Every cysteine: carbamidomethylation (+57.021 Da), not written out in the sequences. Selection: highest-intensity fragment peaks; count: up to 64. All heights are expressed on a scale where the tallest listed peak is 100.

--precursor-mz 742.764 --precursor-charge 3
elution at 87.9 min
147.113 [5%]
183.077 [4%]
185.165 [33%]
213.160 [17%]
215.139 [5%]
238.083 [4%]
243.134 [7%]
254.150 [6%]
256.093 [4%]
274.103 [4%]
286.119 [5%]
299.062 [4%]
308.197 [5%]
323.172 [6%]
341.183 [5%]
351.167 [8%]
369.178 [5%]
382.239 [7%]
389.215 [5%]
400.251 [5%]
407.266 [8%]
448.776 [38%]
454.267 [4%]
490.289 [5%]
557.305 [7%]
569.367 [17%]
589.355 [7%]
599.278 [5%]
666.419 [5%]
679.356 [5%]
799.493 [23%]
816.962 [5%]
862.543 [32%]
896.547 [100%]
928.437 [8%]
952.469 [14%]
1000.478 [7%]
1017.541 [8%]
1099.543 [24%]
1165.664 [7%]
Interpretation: VIVKEPPVFSSFPPIVETLK
Posterior probability: 99%
PTMs: none | Chemical formula: C108H172N22O28 | Theoretical neutral mass: 2225.2711 Da | Explained intensity: 68% | Taxon: Mus musculus
Ion assignments: y1 +K at 147.113, y4 +ETL at 490.289, y5 +V at 589.355, y7 +PI at 799.493, y7(2+) at 400.251, y8 +P at 896.547, y8(2+) at 448.776, b2 +VI at 213.160, b5 +VKE at 569.367, b6 +P at 666.419, b7(2+) +P at 382.239, b8 +V at 862.543, b11-H2O at 1165.664, a2 at 185.165, internal-TL at 215.139, internal-PPI at 308.197, internal-PPIV at 407.266, internal-VKEP at 454.267

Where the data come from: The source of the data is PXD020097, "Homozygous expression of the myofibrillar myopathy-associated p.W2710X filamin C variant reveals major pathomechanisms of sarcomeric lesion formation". Species: Mus musculus. Conditions of this sample: material: soleus muscle fiber sarcoplasm, laser-microdissected; extract: tryptic digest. The peptides come from proteins digested with trypsin. Analysis was carried out on Q Exactive.